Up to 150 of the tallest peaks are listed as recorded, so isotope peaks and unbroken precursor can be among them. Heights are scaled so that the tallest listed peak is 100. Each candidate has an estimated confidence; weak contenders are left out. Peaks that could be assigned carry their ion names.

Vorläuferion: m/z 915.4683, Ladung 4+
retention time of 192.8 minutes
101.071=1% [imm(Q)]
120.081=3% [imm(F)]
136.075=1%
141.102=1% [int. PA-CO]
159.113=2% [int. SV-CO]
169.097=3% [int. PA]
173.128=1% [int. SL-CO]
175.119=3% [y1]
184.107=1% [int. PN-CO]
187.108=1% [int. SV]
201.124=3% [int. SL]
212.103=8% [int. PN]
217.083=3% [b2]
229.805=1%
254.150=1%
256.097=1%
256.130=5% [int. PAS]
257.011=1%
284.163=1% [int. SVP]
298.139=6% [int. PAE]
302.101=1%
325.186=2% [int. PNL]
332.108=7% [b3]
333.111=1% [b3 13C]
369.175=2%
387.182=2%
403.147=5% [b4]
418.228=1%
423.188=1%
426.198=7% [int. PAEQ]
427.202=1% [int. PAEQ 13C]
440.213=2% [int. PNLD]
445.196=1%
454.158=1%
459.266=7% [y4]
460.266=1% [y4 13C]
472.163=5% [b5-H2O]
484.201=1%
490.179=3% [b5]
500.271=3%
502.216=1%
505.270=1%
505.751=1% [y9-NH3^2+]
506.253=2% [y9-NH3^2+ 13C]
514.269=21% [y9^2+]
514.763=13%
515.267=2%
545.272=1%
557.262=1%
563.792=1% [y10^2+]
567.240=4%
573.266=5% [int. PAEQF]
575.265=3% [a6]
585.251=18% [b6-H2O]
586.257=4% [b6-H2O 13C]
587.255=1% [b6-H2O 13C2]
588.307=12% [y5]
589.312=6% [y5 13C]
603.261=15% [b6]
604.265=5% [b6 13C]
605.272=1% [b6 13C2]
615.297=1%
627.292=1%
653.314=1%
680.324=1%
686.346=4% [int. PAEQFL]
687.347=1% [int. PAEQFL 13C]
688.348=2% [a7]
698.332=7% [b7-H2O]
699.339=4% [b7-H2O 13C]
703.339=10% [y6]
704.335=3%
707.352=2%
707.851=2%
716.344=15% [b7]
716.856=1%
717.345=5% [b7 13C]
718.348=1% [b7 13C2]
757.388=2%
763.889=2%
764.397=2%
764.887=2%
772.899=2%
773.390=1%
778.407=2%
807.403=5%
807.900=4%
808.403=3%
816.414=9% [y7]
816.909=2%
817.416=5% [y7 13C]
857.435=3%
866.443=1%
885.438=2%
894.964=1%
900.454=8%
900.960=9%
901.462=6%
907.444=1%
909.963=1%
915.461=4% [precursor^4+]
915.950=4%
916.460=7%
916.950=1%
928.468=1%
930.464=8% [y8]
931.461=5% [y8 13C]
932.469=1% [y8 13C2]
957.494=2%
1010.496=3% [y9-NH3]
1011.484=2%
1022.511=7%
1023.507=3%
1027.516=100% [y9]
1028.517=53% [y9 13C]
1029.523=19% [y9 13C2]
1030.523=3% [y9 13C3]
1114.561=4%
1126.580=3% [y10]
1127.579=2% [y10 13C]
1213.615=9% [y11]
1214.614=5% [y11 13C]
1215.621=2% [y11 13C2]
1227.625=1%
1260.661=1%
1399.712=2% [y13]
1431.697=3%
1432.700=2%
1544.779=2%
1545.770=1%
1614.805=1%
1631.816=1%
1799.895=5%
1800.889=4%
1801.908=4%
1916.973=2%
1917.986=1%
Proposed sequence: TDDASLIPAEQFLAQHPGPASISVSVPNLDEGNLR (fairly high)
Elemental formula: C159H252N44O55; Explained intensity: 73%; Stretches of unproven order: T1-D2, P8-I22, S23-V24, G32-L34

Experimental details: Digestion was done with trypsin. Instrument of acquisition: Q Exactive.